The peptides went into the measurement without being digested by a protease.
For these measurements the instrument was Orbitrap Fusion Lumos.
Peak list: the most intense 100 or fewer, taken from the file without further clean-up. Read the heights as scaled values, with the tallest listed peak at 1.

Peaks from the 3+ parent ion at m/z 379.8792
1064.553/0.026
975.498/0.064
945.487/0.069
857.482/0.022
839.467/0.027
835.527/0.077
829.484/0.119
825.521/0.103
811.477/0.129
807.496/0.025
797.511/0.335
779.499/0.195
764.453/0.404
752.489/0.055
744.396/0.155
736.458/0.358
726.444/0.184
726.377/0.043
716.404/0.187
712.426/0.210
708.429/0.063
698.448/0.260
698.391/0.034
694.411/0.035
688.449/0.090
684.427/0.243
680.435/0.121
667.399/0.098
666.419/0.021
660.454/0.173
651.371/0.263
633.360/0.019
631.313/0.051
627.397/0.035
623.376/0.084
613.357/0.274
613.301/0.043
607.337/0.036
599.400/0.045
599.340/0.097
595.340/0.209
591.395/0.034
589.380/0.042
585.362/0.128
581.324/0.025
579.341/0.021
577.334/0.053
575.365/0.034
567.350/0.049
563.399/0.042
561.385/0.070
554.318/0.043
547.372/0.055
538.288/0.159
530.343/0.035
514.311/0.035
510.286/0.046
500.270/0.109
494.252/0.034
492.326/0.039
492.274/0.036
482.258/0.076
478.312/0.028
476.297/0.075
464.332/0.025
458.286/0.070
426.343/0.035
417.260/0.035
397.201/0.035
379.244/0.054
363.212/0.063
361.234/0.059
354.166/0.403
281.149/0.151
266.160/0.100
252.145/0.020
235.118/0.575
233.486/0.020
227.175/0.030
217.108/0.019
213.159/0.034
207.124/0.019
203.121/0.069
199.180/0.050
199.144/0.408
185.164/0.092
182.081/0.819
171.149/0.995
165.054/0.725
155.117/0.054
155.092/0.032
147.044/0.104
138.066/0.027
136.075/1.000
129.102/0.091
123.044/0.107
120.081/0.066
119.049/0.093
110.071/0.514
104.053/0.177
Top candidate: HPHKIIVMY (99%)
PTMs: none
Elemental formula: C54H84N14O11S
Error: -0.6 ppm
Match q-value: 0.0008
Precursor neutral mass: 1136.616 Da
Stretches of unproven order: H1-P2, H3-K4
Explained peaks: 104.053 [immonium M], 110.071 [immonium H], 136.075 [immonium Y], 182.081 [y1], 207.124 [a2], 217.108 [b2-H2O], 235.118 [b2], 354.166 [b3-H2O], 363.212 [int PHK], 379.244 [int HKI], 476.297 [int PHKI], 482.258 [b4-H2O], 492.274 [y8-NH3^2], 492.326 [int HKII], 500.270 [b4], 585.362 [a5], 589.380 [int PHKII], 595.340 [b5-H2O], 613.357 [b5], 688.449 [int PHKIIV], 698.448 [a6], 708.429 [b6-H2O], 726.444 [b6], 797.511 [a7], 807.496 [b7-H2O], 825.521 [b7]